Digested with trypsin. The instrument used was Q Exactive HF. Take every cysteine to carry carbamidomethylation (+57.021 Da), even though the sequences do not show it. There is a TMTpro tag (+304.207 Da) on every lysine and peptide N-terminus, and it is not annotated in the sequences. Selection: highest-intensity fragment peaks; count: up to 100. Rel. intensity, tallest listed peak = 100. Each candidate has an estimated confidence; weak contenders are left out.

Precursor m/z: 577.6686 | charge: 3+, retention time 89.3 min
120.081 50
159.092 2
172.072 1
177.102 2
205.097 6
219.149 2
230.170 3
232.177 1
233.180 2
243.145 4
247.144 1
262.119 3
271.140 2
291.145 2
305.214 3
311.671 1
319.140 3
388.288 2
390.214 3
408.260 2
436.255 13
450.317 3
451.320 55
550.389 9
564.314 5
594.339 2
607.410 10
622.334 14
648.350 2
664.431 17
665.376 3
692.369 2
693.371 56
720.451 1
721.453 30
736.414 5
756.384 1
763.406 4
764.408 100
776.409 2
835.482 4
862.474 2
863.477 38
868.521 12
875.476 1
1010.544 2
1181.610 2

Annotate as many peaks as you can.
451.320 [y1 +K] | 550.389 [y2 +V] | 607.410 [y3 +G] | 664.431 [y4 +G] | 721.453 [y5 +G] | 868.521 [y6 +F] | 436.255 [b1 +M] | 622.334 [b2 +W] | 693.371 [b3 +A] | 764.408 [b4 +A] | 863.477 [b5 +V] | 1010.544 [b6 +F] | 1181.610 [b9 +GGG] | 408.260 [a1] | 594.339 [a2] | 665.376 [a3] | 736.414 [a4] | 835.482 [a5] | 172.072 [int. GGG] | 177.102 [int. FG-CO] | 205.097 [int. FG] | 219.149 [int. VF-CO] | 247.144 [int. VF] | 262.119 [int. FGG] | 271.140 [int. GGGV] | 319.140 [int. FGGG] | 120.081 [immonium F] | 159.092 [immonium W] | 305.214 [whole tag]

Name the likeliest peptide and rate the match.
  MWAAVFGGGVK (confident)